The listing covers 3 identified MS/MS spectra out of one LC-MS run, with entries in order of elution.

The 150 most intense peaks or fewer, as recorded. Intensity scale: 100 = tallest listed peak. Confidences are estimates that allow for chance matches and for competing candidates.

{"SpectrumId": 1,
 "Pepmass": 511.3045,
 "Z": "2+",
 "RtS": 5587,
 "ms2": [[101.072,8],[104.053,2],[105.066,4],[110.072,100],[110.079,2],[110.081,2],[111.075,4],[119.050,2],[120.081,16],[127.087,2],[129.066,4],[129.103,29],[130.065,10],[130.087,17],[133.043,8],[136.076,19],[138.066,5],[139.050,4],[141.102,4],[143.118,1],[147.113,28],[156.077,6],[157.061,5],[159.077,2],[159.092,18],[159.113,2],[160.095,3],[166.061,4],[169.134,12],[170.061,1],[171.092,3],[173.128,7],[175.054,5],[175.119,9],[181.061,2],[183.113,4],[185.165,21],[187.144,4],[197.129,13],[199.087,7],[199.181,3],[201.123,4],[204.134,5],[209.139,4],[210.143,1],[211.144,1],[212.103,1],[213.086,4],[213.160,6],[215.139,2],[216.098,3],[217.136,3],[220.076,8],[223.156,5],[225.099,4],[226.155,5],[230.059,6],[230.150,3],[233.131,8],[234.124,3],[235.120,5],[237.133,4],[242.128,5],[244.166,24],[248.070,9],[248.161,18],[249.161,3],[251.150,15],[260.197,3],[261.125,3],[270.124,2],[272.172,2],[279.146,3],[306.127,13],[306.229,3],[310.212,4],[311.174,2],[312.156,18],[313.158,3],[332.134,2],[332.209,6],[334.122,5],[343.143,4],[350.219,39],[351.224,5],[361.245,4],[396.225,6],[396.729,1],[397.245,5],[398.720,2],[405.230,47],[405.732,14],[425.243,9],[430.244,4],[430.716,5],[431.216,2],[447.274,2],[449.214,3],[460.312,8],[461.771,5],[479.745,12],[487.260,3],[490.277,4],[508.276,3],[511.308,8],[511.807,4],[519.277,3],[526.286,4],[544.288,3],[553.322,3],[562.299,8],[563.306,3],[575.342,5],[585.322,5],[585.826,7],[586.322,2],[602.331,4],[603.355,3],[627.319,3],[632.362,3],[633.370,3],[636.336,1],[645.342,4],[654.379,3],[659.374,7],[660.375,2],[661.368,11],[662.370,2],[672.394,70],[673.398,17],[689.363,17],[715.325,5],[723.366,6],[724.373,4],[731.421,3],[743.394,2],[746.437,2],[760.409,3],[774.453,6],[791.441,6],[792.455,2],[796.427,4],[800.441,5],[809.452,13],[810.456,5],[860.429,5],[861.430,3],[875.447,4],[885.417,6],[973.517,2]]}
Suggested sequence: VLHPDVITK, 99%
Modified residues: none | Chemical formula: C47H80N12O13 | Matched intensity: 56%
Identified fragments: 110.07 imm H, 111.08 imm H isotope, 129.10 y1-H2O+, 130.09 y1-NH3+, 147.11 y1+, 185.17 a2+, 187.14 int(IT-CO), 197.13 int(IT-H2O), 213.09 int(PD), 213.16 b2+, 215.14 int(IT), 223.16 int(LH-CO), 230.15 y2-H2O+, 235.12 int(HP), 248.16 y2+, 251.15 int(LH), 312.16 int(PDV), 313.16 int(PDV) isotope, 332.21 b3-H2O+, 350.22 b3+, 351.22 b3+ isotope, 361.25 y3+, 396.23 y7-H2O++, 396.73 y7-H2O++ isotope, 405.23 y7++, 405.73 y7++ isotope, 425.24 int(PDVI), 447.27 b4+, 449.21 int(HPDV), 460.31 y4+, 461.77 y8++, 511.31 prec++, 511.81 prec++ isotope, 526.29 int(PDVIT), 544.29 b5-H2O+, 562.30 b5+, 563.31 b5+ isotope, 575.34 y5+, 633.37 a6+, 654.38 y6-H2O+, 661.37 b6+, 662.37 b6+ isotope, 672.39 y6+, 673.40 y6+ isotope, 774.45 b7+, 791.44 y7-H2O+, 809.45 y7+, 810.46 y7+ isotope

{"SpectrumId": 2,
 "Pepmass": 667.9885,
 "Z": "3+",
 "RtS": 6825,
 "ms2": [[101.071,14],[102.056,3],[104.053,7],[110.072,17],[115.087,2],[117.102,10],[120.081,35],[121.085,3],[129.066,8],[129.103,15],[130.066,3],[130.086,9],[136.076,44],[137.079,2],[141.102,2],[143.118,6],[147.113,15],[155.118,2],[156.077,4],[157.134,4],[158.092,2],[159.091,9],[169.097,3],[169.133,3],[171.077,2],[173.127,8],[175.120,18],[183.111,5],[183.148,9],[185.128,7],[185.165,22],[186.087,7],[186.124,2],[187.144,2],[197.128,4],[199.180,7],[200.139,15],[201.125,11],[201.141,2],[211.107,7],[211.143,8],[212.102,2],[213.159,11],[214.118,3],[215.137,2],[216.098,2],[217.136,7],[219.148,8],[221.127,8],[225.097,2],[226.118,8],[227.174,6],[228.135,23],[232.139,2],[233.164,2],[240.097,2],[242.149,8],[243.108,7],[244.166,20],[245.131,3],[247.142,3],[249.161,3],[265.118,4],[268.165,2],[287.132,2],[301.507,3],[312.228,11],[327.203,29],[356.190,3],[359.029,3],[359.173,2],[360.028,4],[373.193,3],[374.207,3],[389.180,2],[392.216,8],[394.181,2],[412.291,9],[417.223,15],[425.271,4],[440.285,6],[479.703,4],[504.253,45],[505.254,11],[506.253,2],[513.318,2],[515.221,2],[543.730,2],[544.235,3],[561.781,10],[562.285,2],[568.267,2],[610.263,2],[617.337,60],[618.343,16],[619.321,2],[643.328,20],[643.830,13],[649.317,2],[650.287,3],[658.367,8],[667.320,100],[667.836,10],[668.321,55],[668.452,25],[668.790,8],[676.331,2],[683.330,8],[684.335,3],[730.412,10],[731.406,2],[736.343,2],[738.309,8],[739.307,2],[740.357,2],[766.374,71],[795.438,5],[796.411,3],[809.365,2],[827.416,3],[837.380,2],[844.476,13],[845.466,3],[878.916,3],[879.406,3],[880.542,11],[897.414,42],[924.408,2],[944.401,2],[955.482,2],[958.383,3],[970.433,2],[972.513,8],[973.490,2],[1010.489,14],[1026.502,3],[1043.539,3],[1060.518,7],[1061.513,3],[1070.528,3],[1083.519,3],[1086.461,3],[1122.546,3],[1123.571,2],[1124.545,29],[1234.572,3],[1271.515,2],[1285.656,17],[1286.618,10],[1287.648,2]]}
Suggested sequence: VFM(ox)TDQYGAGANILSGQGR with an M+1 precursor, 99%
Modified residues: oxidation on M3 | Chemical formula: C85H133N25O29S | Matched intensity: 27% | Organism: Gallus gallus
Identified fragments: 101.07 imm Q, 104.05 imm M, 120.08 imm F, 121.09 imm F isotope, 136.08 imm Y, 137.08 imm Y isotope, 158.09 y1-NH3+, 175.12 y1+, 186.09 int(GAG), 219.15 a2+, 232.14 y2+, 243.11 int(GAN), 247.14 b2+, 356.19 int(GANI), 394.18 b3+, 417.22 y4+, 504.25 y5+, 505.25 y5+ isotope, 506.25 y5+ 2nd isotope, 610.26 b5+, 617.34 y6+, 618.34 y6+ isotope, 730.41 y7+, 738.31 b6+, 739.31 b6+ isotope, 844.48 y8+, 955.48 y10-NH3+, 958.38 b8+, 972.51 y10+, 1043.54 y11+, 1086.46 b10+, 1271.52 b12+

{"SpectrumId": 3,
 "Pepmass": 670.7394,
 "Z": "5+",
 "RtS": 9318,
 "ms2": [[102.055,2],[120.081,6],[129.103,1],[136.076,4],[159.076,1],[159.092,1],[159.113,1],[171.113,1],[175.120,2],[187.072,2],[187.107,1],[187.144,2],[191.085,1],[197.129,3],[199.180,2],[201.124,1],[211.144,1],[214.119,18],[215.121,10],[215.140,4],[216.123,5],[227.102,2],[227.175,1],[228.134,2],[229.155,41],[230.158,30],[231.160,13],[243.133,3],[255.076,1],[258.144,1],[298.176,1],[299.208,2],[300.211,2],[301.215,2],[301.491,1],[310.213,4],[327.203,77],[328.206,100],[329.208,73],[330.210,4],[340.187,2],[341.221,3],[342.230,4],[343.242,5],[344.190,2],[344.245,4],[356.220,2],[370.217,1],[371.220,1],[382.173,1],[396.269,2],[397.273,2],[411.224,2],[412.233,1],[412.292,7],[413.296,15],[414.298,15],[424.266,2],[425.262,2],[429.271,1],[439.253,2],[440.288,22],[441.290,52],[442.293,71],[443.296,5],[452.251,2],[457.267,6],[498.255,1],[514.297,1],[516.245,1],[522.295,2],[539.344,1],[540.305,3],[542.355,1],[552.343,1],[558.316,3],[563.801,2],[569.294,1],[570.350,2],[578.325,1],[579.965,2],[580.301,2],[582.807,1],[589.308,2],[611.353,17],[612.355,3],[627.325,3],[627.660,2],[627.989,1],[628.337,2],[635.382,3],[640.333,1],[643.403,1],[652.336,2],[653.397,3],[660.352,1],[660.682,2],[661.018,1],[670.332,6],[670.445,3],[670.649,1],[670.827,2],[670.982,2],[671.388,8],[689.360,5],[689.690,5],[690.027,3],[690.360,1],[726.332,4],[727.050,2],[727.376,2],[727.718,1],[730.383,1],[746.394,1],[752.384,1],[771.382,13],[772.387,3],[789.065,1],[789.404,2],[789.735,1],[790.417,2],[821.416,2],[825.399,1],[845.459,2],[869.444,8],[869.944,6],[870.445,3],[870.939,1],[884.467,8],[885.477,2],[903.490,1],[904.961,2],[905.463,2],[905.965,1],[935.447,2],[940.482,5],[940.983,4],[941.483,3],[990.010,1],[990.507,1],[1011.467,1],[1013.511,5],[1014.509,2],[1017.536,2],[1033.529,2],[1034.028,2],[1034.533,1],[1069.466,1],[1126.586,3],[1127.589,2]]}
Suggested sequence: ASPEIAAEDVGEISVAAPHFSSSHLVSHTVFR with an M+2 precursor, 90%
Modified residues: none | Chemical formula: C148H227N41O48 | Matched intensity: 11% | Organism: Gallus gallus
Identified fragments: 102.06 imm E, 120.08 imm F, 159.08 b2+, 175.12 y1+, 228.13 a3+, 498.26 b5+, 522.30 y4+, 569.29 b6+, 579.97 y15+++, 580.30 y15+++ isotope, 582.81 y10-H2O++, 627.33 y17+++, 627.66 y17+++ isotope, 627.99 y17+++ 2nd isotope, 640.33 b7+, 660.35 y18+++, 660.68 y18+++ isotope, 661.02 y18+++ 2nd isotope, 689.36 y19+++, 689.69 y19+++ isotope, 690.03 y19+++ 2nd isotope, 690.36 y19+++ 3rd isotope, 727.05 y20+++, 746.39 y6+, 752.38 y13++, 789.07 y22+++, 789.40 y22+++ isotope, 789.74 y22+++ 2nd isotope, 845.46 y7+, 869.44 y15++, 869.94 y15++ isotope, 870.45 y15++ 2nd isotope, 870.94 y15++ 3rd isotope, 904.96 y16++, 905.46 y16++ isotope, 905.97 y16++ 2nd isotope, 940.48 y17++, 940.98 y17++ isotope, 941.48 y17++ 2nd isotope, 990.01 y18++, 990.51 y18++ isotope, 1033.53 y19++, 1034.03 y19++ isotope, 1034.53 y19++ 2nd isotope

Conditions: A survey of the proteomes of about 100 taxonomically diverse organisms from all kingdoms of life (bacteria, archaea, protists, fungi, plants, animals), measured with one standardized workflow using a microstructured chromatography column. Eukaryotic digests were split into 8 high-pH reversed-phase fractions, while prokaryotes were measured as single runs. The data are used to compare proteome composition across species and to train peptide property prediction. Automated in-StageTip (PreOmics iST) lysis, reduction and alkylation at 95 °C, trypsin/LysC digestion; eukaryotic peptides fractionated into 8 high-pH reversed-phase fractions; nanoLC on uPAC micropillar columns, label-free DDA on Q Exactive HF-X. Experimental condition: organism: Gallus gallus; fraction: high-pH fraction 7. Protease: trypsin. Dissociation method: HCD.